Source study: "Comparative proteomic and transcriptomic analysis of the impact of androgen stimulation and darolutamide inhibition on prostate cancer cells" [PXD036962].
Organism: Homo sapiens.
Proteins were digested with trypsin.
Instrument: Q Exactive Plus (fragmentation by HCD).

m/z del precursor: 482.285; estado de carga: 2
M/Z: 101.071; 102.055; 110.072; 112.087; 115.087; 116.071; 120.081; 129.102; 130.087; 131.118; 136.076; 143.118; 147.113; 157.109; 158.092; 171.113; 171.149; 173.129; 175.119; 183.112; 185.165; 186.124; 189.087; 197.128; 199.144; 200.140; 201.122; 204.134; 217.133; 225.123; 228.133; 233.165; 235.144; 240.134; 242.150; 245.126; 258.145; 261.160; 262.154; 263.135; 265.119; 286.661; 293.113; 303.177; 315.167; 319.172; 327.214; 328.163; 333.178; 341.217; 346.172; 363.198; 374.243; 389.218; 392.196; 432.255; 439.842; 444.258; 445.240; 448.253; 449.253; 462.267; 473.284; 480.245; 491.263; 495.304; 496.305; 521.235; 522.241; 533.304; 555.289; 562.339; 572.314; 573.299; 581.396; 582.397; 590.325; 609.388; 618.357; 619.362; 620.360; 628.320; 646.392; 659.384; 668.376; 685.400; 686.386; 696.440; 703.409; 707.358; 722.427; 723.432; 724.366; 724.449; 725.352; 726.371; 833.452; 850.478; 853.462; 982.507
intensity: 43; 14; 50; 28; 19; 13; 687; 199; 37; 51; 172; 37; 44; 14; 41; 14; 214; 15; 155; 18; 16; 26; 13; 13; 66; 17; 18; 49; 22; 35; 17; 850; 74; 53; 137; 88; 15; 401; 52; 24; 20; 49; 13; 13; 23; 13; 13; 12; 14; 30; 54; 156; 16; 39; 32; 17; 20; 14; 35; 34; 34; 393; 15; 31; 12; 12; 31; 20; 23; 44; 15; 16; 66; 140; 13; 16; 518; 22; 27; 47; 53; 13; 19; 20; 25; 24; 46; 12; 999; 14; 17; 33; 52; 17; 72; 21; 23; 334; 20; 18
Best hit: IFLQVTSR
Est. probability: 0.99
Monoisotopic mass: 962.5549 Da | Explained intensity: 71% | Bond coverage: 7 of 7 | From protein: Tubulin-specific chaperone C (TBCC, Q15814) | Residues: 271-278
Interpreted peaks:
  101.071 immonium Q
  112.087 immonium R-NH3
  120.081 immonium F
  157.109 y1-H2O
  158.092 y1-NH3
  173.129 int(VT-CO)
  175.119 y1
  183.112 int(VT-H2O)
  189.087 int(TS)
  200.140 int(QV-CO)
  201.122 int(VT)
  228.133 int(QV)
  233.165 a2
  242.150 int(LQ)
  245.126 y2-NH3
  261.160 b2
  262.154 y2
  286.661 y5-H2O^2
  341.217 int(LQV)
  346.172 y3-NH3
  363.198 y3
  374.243 b3
  389.218 int(FLQ)
  444.258 y4-H2O
  445.240 y4-NH3
  462.267 y4
  473.284 precursor-H2O^2
  572.314 y5-H2O
  573.299 y5-NH3
  590.325 y5
  686.386 y6-NH3
  703.409 y6
  833.452 y7-NH3
  850.478 y7